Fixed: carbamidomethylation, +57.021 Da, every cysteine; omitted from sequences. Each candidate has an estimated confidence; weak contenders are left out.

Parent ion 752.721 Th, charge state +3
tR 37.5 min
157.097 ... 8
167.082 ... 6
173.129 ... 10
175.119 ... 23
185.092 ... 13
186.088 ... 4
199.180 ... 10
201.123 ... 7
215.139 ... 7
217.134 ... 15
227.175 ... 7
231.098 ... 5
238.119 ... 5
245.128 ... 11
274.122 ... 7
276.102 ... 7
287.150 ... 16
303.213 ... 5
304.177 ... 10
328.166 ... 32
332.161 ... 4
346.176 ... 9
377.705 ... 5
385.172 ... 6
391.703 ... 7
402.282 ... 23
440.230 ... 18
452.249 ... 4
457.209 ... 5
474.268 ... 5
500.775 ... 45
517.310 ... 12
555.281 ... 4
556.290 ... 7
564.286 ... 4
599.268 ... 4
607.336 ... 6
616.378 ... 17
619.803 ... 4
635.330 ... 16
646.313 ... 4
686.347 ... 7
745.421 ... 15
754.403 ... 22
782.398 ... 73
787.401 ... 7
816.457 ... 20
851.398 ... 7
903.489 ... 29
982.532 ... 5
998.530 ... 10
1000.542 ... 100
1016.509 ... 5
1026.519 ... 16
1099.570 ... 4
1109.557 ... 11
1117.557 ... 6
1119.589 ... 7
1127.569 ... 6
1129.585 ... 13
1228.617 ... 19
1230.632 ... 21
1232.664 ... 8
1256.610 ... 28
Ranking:
1. FRPSFFPFTEPSAEVDVKR [firm]
Modifications: none; Monoisotopic mass: 2255.1375 Da; Cleavages seen: 15 of 18; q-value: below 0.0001; From protein: Phenylalanine--tRNA ligase alpha subunit (pheS, B6EN08); Residues: 243-261; Taxon: Aliivibrio salmonicida
Explained peaks:
y1 175.119
y2 303.213
y3 402.282
y4 517.310
y5 616.378
y6 745.421
y7 816.457
y8 903.489
y8++ 452.249
y9 1000.542
y9++ 500.775
y10 1129.585
y11 1230.632
b2 304.177
b5 635.330
b6 782.398
b6++ 391.703
b7++ 440.230
b8 1026.519
b9 1127.569
b9++ 564.286
b10 1256.610
y9-H2O 982.532
y10-H2O++ 556.290
b2-NH3 287.150
b9-H2O 1109.557
b9-H2O++ 555.281
b10-H2O++ 619.803
a5 607.336
a6 754.403
a8 998.530
a9 1099.570
a10 1228.617
internal PS-CO 157.097
internal PS-H2O 167.082
internal PS 185.092
internal FP-CO 217.134
internal TE 231.098
internal FP 245.128
internal PFT-H2O 328.166
internal PSF 332.161
internal PFT 346.176
internal EPSA 385.172
internal PSAEVD 599.268

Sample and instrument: The sample material stems from Aliivibrio salmonicida LFI1238. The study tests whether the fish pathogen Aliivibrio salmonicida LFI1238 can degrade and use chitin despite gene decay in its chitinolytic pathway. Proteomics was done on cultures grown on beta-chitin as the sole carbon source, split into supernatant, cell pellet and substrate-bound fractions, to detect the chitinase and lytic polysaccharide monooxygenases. Recorded for this sample: strain: LFI1238; medium: minimal medium with 1% beta-chitin as sole carbon source; time: mid-exponential phase. Proteins were digested with trypsin. The mass spectrometer used was Q Exactive, with HCD as the fragmentation method.